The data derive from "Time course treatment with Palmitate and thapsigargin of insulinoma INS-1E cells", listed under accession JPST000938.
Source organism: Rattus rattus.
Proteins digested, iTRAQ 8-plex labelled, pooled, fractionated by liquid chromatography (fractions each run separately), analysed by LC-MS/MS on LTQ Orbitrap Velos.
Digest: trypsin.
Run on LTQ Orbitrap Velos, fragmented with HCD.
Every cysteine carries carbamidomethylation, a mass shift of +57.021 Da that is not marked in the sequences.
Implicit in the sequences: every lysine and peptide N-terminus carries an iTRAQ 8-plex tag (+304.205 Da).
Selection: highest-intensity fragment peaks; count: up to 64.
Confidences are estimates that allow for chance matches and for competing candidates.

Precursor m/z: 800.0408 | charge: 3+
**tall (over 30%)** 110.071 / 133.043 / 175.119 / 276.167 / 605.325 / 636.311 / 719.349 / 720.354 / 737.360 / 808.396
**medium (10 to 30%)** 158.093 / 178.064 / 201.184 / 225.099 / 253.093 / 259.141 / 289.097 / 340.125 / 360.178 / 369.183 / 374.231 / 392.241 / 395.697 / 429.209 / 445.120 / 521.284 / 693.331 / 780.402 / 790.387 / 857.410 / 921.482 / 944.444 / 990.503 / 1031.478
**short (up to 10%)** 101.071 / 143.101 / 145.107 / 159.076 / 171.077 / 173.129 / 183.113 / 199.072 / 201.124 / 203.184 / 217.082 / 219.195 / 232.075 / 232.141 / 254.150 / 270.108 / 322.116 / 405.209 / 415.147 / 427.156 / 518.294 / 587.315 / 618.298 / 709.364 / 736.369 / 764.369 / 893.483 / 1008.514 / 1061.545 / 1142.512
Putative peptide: SEDTALSACQSSHDSLETR
Estimated confidence: 99%
Alternative assignments: nothing close
Modified residues: only the fixed ones
Formula: C88[13C]7H156N29[15N]O40S
Theoretical neutral mass: 2397.1021 Da
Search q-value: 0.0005
Source protein: Similar to sphingosine kinase type 1-interacting protein (Predicted) (Sphkap, A6JWC2)
Protein positions: 1498-1516
Fragment ions:
175.119,y1
276.167,y2
405.209,y3
518.294,y4
605.325,y5
720.354,y6
857.410,y7
429.209,y7²⁺
944.444,y8
1031.478,y9
392.241,b1
521.284,b2
636.311,b3
737.360,b4
808.396,b5
921.482,b6
1008.514,b7
158.093,y1-NH3
259.141,y2-NH3
587.315,y5-H2O
1142.512,y10-NH3
618.298,b3-H2O
719.349,b4-H2O
790.387,b5-H2O
990.503,b7-H2O
1061.545,b8-H2O
709.364,a4
780.402,a5
893.483,a6
159.076,internal-SA
173.129,internal-LS-CO
183.113,internal-LS-H2O
199.072,internal-DT-H2O
201.124,internal-LS
217.082,internal-DT
225.099,internal-SH
232.075,internal-AC
253.093,internal-HD
289.097,internal-CQ
322.116,internal-SHD-H2O
340.125,internal-SHD
427.156,internal-SSHD
101.071,immonium Q
110.071,immonium H
133.043,immonium C(cam)